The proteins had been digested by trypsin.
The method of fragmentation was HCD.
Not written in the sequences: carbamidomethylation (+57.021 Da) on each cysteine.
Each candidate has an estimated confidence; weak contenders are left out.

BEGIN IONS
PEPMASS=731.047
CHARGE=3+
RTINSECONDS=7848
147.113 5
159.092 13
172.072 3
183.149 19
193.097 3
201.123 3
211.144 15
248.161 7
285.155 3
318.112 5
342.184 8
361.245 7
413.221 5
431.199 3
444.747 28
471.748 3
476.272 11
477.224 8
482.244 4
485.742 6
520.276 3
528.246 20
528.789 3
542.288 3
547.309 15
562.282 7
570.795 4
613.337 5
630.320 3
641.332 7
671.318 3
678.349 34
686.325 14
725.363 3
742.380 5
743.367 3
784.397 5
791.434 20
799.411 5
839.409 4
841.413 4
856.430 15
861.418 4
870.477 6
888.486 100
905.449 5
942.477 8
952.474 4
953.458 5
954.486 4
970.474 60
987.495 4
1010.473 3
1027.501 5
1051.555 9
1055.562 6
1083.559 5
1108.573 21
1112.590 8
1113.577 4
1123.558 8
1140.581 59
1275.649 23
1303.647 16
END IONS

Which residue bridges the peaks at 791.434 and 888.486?
The separation is 97.052, consistent with proline (P) at residue mass 97.053.

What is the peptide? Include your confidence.
  WLRDDLGNLGYPLMADLTK 99%

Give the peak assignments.
ion	m/z
y1+	147.11
immonium W	159.09
internal-GN	172.07
internal-PL-CO	183.15
internal-PL	211.14
y2+	248.16
internal-LGN	285.16
internal-MAD	318.11
internal-PLM	342.18
y3+	361.25
internal-PLMA	413.22
internal-LMAD	431.20
y8++	444.75
y4+	476.27
b8-NH3++	477.22
b8++	485.74
internal-PLMAD	528.25
b9++	542.29
y5+	547.31
b10-NH3++	562.28
b10++	570.80
internal-PLMADL	641.33
y6+	678.35
b5+	686.33
y7+	791.43
b6+	799.41
b7-NH3+	839.41
b7+	856.43
y8-H2O+	870.48
y8+	888.49
a8+	942.48
b8-H2O+	952.47
b8+	970.47
y9+	1051.56
a9+	1055.56
b9+	1083.56
y10+	1108.57
a10+	1112.59
b10-NH3+	1123.56
b10+	1140.58
a11+	1275.65
b11+	1303.65

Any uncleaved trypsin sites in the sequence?
The number of missed sites is 1: after R3.

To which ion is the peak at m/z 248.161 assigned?
Ion: y2+. m/z: 248.161. Corresponds to the last 2 residues (TK), charge 1+.